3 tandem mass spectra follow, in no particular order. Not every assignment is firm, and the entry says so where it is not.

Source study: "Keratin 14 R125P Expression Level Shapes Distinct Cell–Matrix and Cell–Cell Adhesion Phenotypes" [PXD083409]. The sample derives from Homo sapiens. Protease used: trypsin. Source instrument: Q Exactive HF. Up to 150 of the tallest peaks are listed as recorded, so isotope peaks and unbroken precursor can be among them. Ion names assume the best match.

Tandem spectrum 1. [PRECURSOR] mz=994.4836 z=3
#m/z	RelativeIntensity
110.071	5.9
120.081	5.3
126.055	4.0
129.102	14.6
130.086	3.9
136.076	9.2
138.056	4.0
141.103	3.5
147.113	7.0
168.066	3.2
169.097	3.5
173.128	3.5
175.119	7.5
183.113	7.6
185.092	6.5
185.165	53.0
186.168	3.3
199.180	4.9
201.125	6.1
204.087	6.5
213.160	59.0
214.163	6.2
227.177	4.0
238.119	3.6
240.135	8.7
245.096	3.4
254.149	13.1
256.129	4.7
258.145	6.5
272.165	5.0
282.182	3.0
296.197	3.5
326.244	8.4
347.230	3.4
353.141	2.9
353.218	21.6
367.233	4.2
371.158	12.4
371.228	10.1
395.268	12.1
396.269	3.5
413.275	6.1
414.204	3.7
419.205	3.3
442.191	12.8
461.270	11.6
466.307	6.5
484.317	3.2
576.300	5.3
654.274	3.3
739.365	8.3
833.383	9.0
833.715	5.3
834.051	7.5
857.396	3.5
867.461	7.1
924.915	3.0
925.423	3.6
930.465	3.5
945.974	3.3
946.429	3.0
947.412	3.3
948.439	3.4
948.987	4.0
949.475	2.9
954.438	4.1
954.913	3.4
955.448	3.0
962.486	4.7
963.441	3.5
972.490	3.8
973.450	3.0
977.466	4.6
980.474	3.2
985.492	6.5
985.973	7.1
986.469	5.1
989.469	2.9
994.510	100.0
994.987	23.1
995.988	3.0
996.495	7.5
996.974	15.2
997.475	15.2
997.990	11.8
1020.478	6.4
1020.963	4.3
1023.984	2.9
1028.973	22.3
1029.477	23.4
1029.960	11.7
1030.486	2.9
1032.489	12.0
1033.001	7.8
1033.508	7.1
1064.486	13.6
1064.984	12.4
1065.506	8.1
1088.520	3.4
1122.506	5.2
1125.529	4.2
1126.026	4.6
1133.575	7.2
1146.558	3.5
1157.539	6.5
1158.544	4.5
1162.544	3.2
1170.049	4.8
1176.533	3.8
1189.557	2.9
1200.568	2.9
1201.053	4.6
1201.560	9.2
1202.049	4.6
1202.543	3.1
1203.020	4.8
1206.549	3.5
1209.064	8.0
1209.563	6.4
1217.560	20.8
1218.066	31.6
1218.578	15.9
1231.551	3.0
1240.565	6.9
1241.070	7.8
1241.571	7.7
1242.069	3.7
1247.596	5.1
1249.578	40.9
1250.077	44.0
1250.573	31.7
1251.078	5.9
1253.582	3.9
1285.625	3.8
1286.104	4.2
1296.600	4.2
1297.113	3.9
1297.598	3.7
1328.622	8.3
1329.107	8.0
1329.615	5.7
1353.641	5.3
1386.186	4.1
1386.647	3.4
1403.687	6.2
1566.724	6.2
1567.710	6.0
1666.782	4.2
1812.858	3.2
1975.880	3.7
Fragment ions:
y1 +K: 147.113
y3 +SL: 347.230
y4 +N: 461.270
y5 +D: 576.300
y6 +Y: 739.365
y7 +K: 867.461
y8 +E: 996.495
y9 +H: 1133.575
y10 +N: 1247.596
y12 +GV: 1403.687
y13 +M[Dioxidation]: 1566.724
y14^2 +V: 833.383
y15 +F: 1812.858
y17^2 +PM[Oxidation]: 1028.973
y18^2 +A: 1064.486
y20^2 +AD: 1157.539
y21^2 +S: 1201.053
y22^2 +P: 1249.578
y24^2 +SA: 1328.622
b2 +VI: 213.160
b3 +I: 326.244
b4 +S: 413.275
b5 +A: 484.317
y1-H2O: 129.102
y1-NH3: 130.086
y12-NH3: 1386.647
y17-CH4SO^2: 996.974
y17-NH3^2: 1020.478
y20-CH4SO^2: 1125.529
y22-H2O^2: 1240.565
y24-CH4SO^2: 1296.600
b4-H2O: 395.268
b5-H2O: 466.307
a2: 185.165
AP-CO internal: 141.103
AP internal: 169.097
IS-CO internal: 173.128
IS-H2O internal: 183.113
PS internal: 185.092
II-CO internal: 199.180
IS internal: 201.125
II internal: 227.177
SAP-H2O internal: 238.119
EK-H2O internal: 240.135
PM[Oxidation] internal: 245.096
SAP internal: 256.129
EK internal: 258.145
PSAD internal: 371.158
PSADA internal: 442.191
imm. H: 110.071
imm. F: 120.081
imm. Y: 136.076
a2 13C: 186.168
b2 13C: 214.163
b4-H2O 13C: 396.269
y17-CH4SO^2 13C: 997.475
y17^2 13C: 1029.477
y18^2 13C: 1064.984
y20-CH4SO^2 13C: 1126.026
y21^2 13C: 1201.560
y22-H2O^2 13C: 1241.070
y22-H2O^2 13C2: 1241.571
y22-H2O^2 13C3: 1242.069
y22^2 13C: 1250.077
y22^2 13C2: 1250.573
y22^2 13C3: 1251.078
Proposed sequence: VIISAPSADAPM[Oxidation]FVM[Dioxidation]GVNHEKYDNSLK (0.85); alternatively VIISAPSADAP[Oxidation]MFVM[Dioxidation]GVNHEKYDNSLK (0.05)
The peaks do not settle the modification site.
Mass error: -0.7 ppm
Residues the ladder does not order: V1-I2, A8-D9, P11-M12, G16-V17, S25-L26

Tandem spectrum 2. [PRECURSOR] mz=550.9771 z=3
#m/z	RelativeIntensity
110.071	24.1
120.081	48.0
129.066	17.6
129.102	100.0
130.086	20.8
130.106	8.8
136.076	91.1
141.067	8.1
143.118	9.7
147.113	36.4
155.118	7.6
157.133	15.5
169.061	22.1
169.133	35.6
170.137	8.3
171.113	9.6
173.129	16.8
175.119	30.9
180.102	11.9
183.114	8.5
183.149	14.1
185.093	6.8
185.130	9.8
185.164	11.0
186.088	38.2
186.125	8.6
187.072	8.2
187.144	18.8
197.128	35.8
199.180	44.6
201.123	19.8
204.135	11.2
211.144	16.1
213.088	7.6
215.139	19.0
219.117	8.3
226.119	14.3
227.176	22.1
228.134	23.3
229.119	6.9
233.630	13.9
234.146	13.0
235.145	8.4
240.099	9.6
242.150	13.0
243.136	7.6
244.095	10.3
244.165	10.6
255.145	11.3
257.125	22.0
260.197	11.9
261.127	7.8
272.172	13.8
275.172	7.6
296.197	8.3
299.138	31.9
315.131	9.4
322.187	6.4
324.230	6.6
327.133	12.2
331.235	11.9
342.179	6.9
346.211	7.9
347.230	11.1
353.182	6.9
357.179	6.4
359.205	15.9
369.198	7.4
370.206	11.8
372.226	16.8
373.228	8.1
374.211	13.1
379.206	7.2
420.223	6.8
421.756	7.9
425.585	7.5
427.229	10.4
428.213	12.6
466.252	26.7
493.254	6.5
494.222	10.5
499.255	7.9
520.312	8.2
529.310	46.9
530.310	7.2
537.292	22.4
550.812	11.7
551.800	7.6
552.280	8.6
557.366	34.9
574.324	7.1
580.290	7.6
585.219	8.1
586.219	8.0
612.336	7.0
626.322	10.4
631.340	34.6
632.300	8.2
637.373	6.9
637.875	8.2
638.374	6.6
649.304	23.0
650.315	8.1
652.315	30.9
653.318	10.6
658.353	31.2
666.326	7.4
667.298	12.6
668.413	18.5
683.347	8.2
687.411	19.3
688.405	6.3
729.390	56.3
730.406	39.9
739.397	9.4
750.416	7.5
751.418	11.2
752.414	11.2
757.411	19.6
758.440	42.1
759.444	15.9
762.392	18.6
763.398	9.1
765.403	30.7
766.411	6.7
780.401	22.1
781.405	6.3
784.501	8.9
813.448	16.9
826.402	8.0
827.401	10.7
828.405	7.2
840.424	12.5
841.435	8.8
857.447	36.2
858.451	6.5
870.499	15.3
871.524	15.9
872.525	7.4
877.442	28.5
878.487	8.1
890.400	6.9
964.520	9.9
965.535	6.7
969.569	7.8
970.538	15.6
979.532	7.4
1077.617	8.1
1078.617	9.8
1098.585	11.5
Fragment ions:
y1 +K: 147.113
y2 +G: 204.135
y3 +A: 275.172
y4 +A: 346.211
y6 +LD: 574.324
y7 +G: 631.340
y8 +V: 730.406
y9 +M[Oxidation]: 877.442
y1-H2O: 129.102
y1-NH3: 130.086
y2-H2O: 186.125
y9-CH4SO: 813.448
b3-H2O^2: 186.088
y1-H2O 13C: 130.106
Proposed sequence: KEMRILM[Oxidation]VGLDAAGK isolated at M+3 (0.40)

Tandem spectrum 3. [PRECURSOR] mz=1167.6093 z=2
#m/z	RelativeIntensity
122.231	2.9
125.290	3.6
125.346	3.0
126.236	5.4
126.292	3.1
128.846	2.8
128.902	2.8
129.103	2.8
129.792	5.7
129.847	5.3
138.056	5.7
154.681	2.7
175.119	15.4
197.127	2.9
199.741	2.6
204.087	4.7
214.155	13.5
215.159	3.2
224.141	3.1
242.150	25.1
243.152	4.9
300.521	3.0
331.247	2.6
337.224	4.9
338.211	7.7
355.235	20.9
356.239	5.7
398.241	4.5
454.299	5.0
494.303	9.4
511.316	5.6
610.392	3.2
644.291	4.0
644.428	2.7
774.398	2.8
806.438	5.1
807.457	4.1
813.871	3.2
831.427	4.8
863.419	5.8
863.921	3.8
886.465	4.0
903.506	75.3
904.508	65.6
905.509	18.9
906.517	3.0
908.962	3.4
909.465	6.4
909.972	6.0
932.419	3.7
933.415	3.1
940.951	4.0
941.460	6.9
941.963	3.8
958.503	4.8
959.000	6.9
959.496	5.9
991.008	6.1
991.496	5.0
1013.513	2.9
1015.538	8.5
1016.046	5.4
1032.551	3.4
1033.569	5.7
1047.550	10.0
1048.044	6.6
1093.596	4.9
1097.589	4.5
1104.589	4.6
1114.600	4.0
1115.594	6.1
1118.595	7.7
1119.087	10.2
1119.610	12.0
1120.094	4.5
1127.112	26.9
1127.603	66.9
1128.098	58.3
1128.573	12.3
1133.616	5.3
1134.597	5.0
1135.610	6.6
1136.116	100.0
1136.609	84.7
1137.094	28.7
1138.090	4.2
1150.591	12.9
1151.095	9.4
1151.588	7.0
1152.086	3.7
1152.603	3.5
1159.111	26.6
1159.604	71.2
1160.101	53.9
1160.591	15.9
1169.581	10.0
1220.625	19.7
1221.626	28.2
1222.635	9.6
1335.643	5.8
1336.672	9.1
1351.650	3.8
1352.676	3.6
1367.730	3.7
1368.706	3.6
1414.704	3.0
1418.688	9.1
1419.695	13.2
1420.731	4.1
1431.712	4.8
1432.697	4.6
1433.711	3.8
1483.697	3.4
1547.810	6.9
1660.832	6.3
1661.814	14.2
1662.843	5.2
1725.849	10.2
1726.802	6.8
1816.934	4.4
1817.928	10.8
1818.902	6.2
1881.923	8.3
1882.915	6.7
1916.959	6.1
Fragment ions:
y1 +R: 175.119
y2 +K[Dimethyl]: 331.247
y6: 806.438
y7 +P: 903.506
y8 +E: 1032.551
y9 +T: 1133.616
y10 +S: 1220.625
y11 +D: 1335.643
y16^2: 940.951
b2 +QL: 242.150
b3 +I: 355.235
b4 +V: 454.299
b5 +G: 511.316
b6 +V: 610.392
b10: 1114.600
b13 +STE: 1431.712
y7-NH3: 886.465
y8-NH3: 1015.538
y9-H2O: 1115.594
y12-CH4SO: 1418.688
y14-CH4SO: 1660.832
y16-CH4SO^2: 908.962
b2-H2O: 224.141
b3-H2O: 337.224
b3-NH3: 338.211
b5-NH3: 494.303
b13-NH3: 1414.704
a2: 214.155
p-CH4SO^2: 1135.610
p-NH3^2: 1159.111
a2 13C: 215.159
b2 13C: 243.152
b3 13C: 356.239
y7 13C: 904.508
y7 13C2: 905.509
y7 13C3: 906.517
y16-CH4SO^2 13C: 909.465
y16-CH4SO^2 13C2: 909.972
y16^2 13C: 941.460
y16^2 13C2: 941.963
p-NH3^2 13C: 1159.604
p-NH3^2 13C2: 1160.101
y10 13C: 1221.626
y10 13C2: 1222.635
y12-CH4SO 13C: 1419.695
Proposed sequence: QLIVGVNKM[Oxidation]DSTEPPYSQK[Dimethyl]R (0.90)
Mass error: -0.4 ppm
Residues the ladder does not order: Q1-L2, N7-M9, P15-Q18